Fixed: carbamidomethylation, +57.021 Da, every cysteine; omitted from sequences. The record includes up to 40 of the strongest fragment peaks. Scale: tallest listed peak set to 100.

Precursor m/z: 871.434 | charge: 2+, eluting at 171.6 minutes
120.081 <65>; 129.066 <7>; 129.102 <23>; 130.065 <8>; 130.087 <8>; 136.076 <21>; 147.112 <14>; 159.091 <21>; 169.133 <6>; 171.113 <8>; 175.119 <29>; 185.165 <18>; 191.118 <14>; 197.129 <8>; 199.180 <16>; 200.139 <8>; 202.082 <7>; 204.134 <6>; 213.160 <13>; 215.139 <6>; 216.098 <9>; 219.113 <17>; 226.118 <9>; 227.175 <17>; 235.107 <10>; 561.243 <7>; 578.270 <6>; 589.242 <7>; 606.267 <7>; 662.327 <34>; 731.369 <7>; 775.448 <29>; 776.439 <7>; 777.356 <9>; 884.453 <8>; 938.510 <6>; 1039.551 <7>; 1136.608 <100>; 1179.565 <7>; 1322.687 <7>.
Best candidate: AFSNWPTYPQLYVR
Confidence: high
Also possible: none
Mods: none
Theoretical neutral mass: 1740.8624 Da
Bonds covered: 7 of 13
Neutral mass: 1740.853 Da
Order not fixed by the main ion series: A1-F2, S3-N4, P9-V13
Peak labels:
120.081 <65> (F immonium); 129.066 <7> (none); 129.102 <23> (none); 130.065 <8> (none); 130.087 <8> (none); 136.076 <21> (Y immonium); 147.112 <14> (none); 159.091 <21> (W immonium); 169.133 <6> (none); 171.113 <8> (none); 175.119 <29> (y1); 185.165 <18> (none); 191.118 <14> (a2); 197.129 <8> (none); 199.180 <16> (none); 200.139 <8> (none); 202.082 <7> (int. SN); 204.134 <6> (none); 213.160 <13> (none); 215.139 <6> (none); 216.098 <9> (none); 219.113 <17> (b2); 226.118 <9> (int. PQ); 227.175 <17> (none); 235.107 <10> (int. FS); 561.243 <7> (none); 578.270 <6> (a5); 589.242 <7> (b5-NH3); 606.267 <7> (b5); 662.327 <34> (none); 731.369 <7> (none); 775.448 <29> (y6); 776.439 <7> (none); 777.356 <9> (none); 884.453 <8> (none); 938.510 <6> (y7); 1039.551 <7> (y8); 1136.608 <100> (y9); 1179.565 <7> (none); 1322.687 <7> (y10).

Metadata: The sample originates from Taeniopygia guttata. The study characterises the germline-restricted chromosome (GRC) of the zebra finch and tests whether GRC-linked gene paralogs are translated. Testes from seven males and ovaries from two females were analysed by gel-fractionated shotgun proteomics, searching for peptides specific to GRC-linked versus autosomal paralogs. The enzyme used for digestion was trypsin. The instrument was Q Exactive, and the fragmentation method was HCD.